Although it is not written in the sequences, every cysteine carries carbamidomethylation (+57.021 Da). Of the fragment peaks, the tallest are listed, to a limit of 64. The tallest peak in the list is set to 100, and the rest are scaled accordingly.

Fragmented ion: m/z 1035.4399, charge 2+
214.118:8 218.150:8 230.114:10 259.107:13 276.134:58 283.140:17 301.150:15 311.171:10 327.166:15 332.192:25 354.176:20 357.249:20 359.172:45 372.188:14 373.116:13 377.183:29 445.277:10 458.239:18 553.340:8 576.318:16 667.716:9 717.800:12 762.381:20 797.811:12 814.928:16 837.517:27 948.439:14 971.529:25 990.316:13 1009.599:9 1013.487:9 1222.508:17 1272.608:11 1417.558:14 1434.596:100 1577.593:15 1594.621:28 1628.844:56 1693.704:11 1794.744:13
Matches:
1) FQTVCPDCNGEGEMINAK - 99%
Calculated monoisotopic mass: 2068.8652 Da
Error: -0.0 ppm
From protein: Mitochondrial protein import protein mas5-like protein (CTHT_0067190, G0SGQ5)
Location: 189-206
Species: Chaetomium thermophilum
Observed mass: 2068.865 Da
Interpreted peaks: y2 at 218.150 | int(QT) at 230.114 | b2-NH3 at 259.107 | b2 at 276.134 | y3 at 332.192 | b3-H2O at 359.172 | int(CPD) at 373.116 | b3 at 377.183 | y4 at 445.277 | b4-H2O at 458.239 | y5 at 576.318 | y13 2+ at 717.800 | y7 at 762.381 | y14 2+ at 797.811 | y9 at 948.439 | y11 at 1222.508 | y13-NH3 at 1417.558 | y13 at 1434.596 | y14-NH3 at 1577.593 | y14 at 1594.621 | y15 at 1693.704 | y16 at 1794.744

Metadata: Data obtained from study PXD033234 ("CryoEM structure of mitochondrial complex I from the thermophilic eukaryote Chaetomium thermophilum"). Taxon: Thermochaetoides thermophila. Recorded for this sample: material: purified mitochondrial complex I. Proteolytic enzyme: trypsin. The measurements used Orbitrap Fusion Lumos as the mass spectrometer and HCD for fragmentation.